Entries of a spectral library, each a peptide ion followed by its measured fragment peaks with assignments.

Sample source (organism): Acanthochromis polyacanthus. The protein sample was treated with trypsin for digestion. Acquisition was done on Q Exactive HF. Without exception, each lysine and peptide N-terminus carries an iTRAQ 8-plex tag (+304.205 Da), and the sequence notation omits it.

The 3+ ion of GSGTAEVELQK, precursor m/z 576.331
101.072:121[immonium Q]  102.055:390[immonium E]  129.102:34  130.087:21  131.118:59
139.087:269  141.093:100  141.103:203  143.100:502  143.111:28
145.099:39  145.110:457  147.108:414  148.061:19  149.117:258
157.097:57  159.104:66  160.088:96  161.111:143  162.095:30
163.098:87  163.112:24  165.118:100  166.102:28  169.133:35
175.087:28  175.119:104  183.114:31  188.111:64  188.150:22
197.129:146  201.087:119  201.123:87  201.183:1000  203.184:192
205.190:397  211.108:35  215.140:60  219.194:834  221.195:160
223.201:300  225.123:22  229.119:170  233.133:29  242.149:38
258.144:24  298.159:24  304.276:84  305.210:449[tag ion]  311.171:29
330.685:19  340.151:31  344.165:87  348.252:34  362.231:86[b1]
376.243:300  388.283:30  403.279:31  404.279:855  418.294:193
419.303:28  431.264:29  449.265:35[b2]  450.317:57  451.316:964[y1]
503.348:161  506.287:32[b3]  538.345:26  548.364:25  550.384:84
552.366:75  561.361:99[y2-H2O]  562.347:316[y2-NH3]  579.373:193[y2]  589.322:112[b4-H2O]
600.402:27  602.415:96  607.336:207[b4]  649.453:81  660.360:27[b5-H2O]
678.369:253[b5]  681.402:31  692.459:144[y3]  701.484:59  734.468:101
748.520:146  750.498:23  774.543:38  775.543:174  779.420:64[a6]
806.410:26  807.412:770[b6]  821.496:86[y4]  845.572:29  846.572:115
847.585:223  849.563:107  906.480:160[b7]  933.619:24  1035.521:261[b8]
ID confidence: secure, 99%

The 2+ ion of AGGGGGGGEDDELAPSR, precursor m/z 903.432
112.087:50[immonium R-NH3]  139.087:104  141.093:37  141.103:150  143.100:201
145.098:17  145.110:193  147.108:185  149.117:120  157.097:54[PS-CO internal]
158.092:38[y1-NH3]  159.104:39  160.088:121  161.110:72  162.094:74
162.111:14  163.098:145  165.117:53  166.101:40  175.119:233[y1]
185.092:22[PS internal]  188.149:13  201.183:440  202.117:23  203.183:79
204.189:14  205.190:153  219.194:241  220.193:14  221.194:21
223.201:102  245.124:51[y2-NH3]  299.170:40  304.265:23  305.210:172[tag ion]
341.195:15[y3-H2O]  342.177:341[y3-NH3]  348.252:110[a1]  359.203:403[y3]  360.102:13[EDD internal]
375.244:63  376.248:1000[b1]  413.212:59[y4-NH3]  430.241:181[y4]  432.265:15
433.270:242[b2]  490.291:130[b3]  491.288:17  543.326:252[y5]  547.313:93[b4]
604.332:63[b5]  654.356:43[y6-H2O]  661.353:65[b6]  672.367:608[y6]  718.373:61[b7]
770.369:15[y7-NH3]  775.387:50[b8]  787.395:399[y7]  799.448:14  885.405:20[y8-NH3]
894.411:15[prec-H2O++]  894.921:19[prec-NH3++]  1019.463:127[b10]  1031.460:15[y9]  1088.477:24[y10]
1116.466:14[b11-H2O]  1134.495:200[b11]  1135.483:88  1145.480:50  1202.514:49[y12]
1259.535:68[y13]  1263.544:125[b12]  1264.527:68  1316.579:90[y14]  1373.590:137[y15]
1376.619:90[b13]  1377.601:47  1413.593:22[y16-NH3]  1430.612:479[y16]  1432.590:70
1440.580:15  1447.662:111[b14]  1448.645:44  1483.615:15  1484.651:17
1501.650:751  1503.633:140  1583.644:39  1585.647:18  1587.676:117
1588.653:76  1589.676:19  1639.708:18  1641.699:18  1643.726:24
1647.733:16  1658.693:44  1661.770:80  1662.730:56  1665.725:64
ID confidence: secure, 99%

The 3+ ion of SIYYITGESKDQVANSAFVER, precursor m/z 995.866
101.088:36  105.095:27  110.072:67  112.087:26[immonium R-NH3]  136.076:242[immonium Y]
138.055:27  139.087:230  141.094:36  141.103:198  143.100:334
145.110:293  147.108:286  149.117:237  157.097:97  158.093:32[y1-NH3]
159.104:23  161.111:155  162.095:32  165.118:114  166.102:31
175.103:30  175.119:537[y1]  187.071:28[GE internal]  201.124:24  201.184:1000
203.184:103  205.190:425  219.194:661  221.195:32  223.201:276
244.094:24[DQ internal]  287.139:62[y2-NH3]  299.141:56[YY-CO internal]  304.162:148[y2]  305.172:25
305.210:220[tag ion]  323.218:24  327.135:31[YY internal]  362.232:82  364.187:81
374.233:283  376.249:95  392.243:521[b1]  403.231:95[y3]  404.284:27
433.269:86  434.265:23  436.250:79  451.318:116  459.325:24
477.334:66[a2]  487.317:127[b2-H2O]  504.328:60  505.327:321[b2]  532.344:115
538.349:37  549.339:24  550.298:119[y4]  618.376:100  621.338:85[y5]
631.408:99  640.403:59[a3]  667.389:29  668.392:340[b3]  704.288:24
708.366:113[y6]  724.423:28  803.460:62[a4]  822.411:128[y7]  831.459:300[b4]
887.496:33  893.447:366[y8]  895.444:62  934.006:27  944.538:171[b5]
971.498:29  980.537:147  981.527:65  992.514:135[y9]  1005.634:24
1027.575:61[b6-H2O]  1045.571:70[b6]  1047.569:28  1049.542:64  1078.576:60
1102.589:35[b7]  1103.556:88[y10-NH3]  1120.572:332[y10]  1160.585:24  1231.654:61[b8]
1232.625:31[y19-NH3++]  1235.596:153[y11]  1318.681:27[b9]  1341.206:107  1341.690:207
1372.764:32  1384.687:26  1562.795:30  1637.806:26  2042.022:30[y16]
ID confidence: secure, 99%

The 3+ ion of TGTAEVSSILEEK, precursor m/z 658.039
101.071:46  102.055:164[immonium E]  110.072:38  136.076:94  139.087:123
141.093:45  141.103:149  143.100:228  145.110:194  147.108:211
149.117:120  157.061:35  157.097:71  159.104:39  160.088:103
161.111:154  162.095:76  163.098:118  163.111:40  165.118:81
166.102:98  169.097:46  173.129:68[SI-CO internal]  175.119:231  183.113:40[SI-H2O internal]
187.090:37  188.110:51  199.181:53[IL-CO internal]  201.088:78[AE internal]  201.124:53[SI internal]
201.183:678  203.184:133  205.191:214  211.108:34  215.140:116[LE-CO internal]
219.194:540  221.194:104  223.201:178  227.175:44[IL internal]  233.132:44
238.119:62  243.134:155[LE internal]  253.080:60  255.086:110  257.093:123
259.093:105[EE internal]  270.145:41  305.210:231[tag ion]  309.181:87  318.184:43
344.163:59  345.225:53  359.240:49  373.704:44  376.246:57
382.707:150  404.279:44  406.258:104[b1]  418.298:72  432.241:154
434.255:71  450.315:43  451.316:692[y1]  460.254:43  466.752:59
473.204:40  475.761:35  501.263:39  546.315:65[b3-H2O]  562.348:127[y2-H2O]
563.344:38  564.325:120[b3]  580.359:458[y2]  601.336:39  617.358:37[b4-H2O]
635.364:260[b4]  691.392:171[y3-H2O]  709.402:428[y3]  736.421:48  740.435:41
746.402:34[b5-H2O]  763.407:53  764.408:1000[b5]  771.438:46  822.486:414[y4]
863.477:208[b6]  884.519:41  932.495:97[b7-H2O]  935.566:38[y5]  950.515:66[b7]
1001.520:137  1010.574:53  1011.532:50  1012.583:53  1013.564:87
1019.530:490[b8-H2O]  1037.540:168[b8]  1109.631:38[y7]  1132.622:85[b9-H2O]  1150.632:38[b9]
ID confidence: secure, 99%